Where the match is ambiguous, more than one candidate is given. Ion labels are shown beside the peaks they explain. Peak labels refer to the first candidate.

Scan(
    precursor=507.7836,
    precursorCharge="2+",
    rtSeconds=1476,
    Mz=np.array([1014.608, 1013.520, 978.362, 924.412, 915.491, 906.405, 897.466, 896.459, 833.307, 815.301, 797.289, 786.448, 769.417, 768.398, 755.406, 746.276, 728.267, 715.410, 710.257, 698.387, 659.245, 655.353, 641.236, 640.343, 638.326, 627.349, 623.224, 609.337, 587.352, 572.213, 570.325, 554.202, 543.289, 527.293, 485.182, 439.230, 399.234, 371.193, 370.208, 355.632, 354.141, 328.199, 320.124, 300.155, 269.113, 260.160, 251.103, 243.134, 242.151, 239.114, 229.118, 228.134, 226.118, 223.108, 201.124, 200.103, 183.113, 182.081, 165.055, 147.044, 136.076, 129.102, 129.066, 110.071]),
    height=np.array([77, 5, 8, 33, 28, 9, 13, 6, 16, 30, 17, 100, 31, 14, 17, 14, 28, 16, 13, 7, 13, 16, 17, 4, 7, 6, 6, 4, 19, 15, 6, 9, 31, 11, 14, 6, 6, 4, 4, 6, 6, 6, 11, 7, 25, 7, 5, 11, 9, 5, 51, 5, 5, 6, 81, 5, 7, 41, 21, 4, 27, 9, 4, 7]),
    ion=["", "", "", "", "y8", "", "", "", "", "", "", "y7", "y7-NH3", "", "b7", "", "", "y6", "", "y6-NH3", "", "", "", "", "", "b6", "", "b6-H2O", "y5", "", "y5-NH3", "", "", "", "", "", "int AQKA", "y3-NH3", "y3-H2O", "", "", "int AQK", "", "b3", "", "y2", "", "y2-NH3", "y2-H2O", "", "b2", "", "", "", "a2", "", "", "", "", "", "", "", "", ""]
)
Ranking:
1. VEAQKAQQL (prob. 0.99)
PTMs: none; Elemental formula: C43H75N13O15; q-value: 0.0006; Protein match: Targeting protein for Xklp2 (TPX2, Q9ULW0); Protein positions: 681-689; Taxon: Homo sapiens
Likely also present: HTDMSSSSY (2+, m/z 507.70): 182.081 -> y1 | 239.114 -> b2 | 269.113 -> y2 | 354.141 -> b3 | 485.182 -> b4 | 572.213 -> b5 | 659.245 -> b6 | 746.276 -> b7 | 833.307 -> b8

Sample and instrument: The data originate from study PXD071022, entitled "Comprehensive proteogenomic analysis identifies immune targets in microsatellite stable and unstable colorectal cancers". Biological source: Homo sapiens. Recorded for this sample: material: primary tumor tissue (large intestine); clinical group: colorectal adenocarcinoma; extract: HLA class I peptides (W6/32 immunoprecipitation). The peptides were not produced by a protease digestion step. Data were collected on Orbitrap Ascend.